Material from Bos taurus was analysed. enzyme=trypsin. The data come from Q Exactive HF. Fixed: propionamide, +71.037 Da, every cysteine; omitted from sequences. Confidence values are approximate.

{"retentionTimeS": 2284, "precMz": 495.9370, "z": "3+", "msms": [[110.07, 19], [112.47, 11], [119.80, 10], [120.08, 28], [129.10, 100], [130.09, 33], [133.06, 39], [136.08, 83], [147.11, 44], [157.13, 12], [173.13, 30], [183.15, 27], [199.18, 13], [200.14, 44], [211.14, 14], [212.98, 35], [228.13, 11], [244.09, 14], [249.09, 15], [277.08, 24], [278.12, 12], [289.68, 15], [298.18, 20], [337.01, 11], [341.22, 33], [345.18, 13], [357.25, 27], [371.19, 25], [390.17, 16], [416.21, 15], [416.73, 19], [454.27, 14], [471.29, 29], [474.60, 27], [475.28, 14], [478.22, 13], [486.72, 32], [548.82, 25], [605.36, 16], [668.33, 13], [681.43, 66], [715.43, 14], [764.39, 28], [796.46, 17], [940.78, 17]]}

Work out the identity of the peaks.
y1-H2O (129.10), y1-NH3 (130.09), y1 (147.11), a2 (249.09), b2 (277.08), y6²⁺ (341.22), TKD internal (345.18), y3 (357.25), b3 (390.17), y4-NH3 (454.27), y4 (471.29), prec-CH4SO³⁺ (474.60), y10²⁺ (548.82), y11²⁺ (605.36), y6 (681.43), y7 (796.46)

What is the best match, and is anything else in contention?
M(+15.99)EIATKDPLNPIK
Assignment confidence: confident, 99%

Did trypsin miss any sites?
1 left uncut: after K6.

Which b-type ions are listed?
b2 and b3.

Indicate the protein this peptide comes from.
Inorganic pyrophosphatase (PPA1, P37980), residues 58 to 70.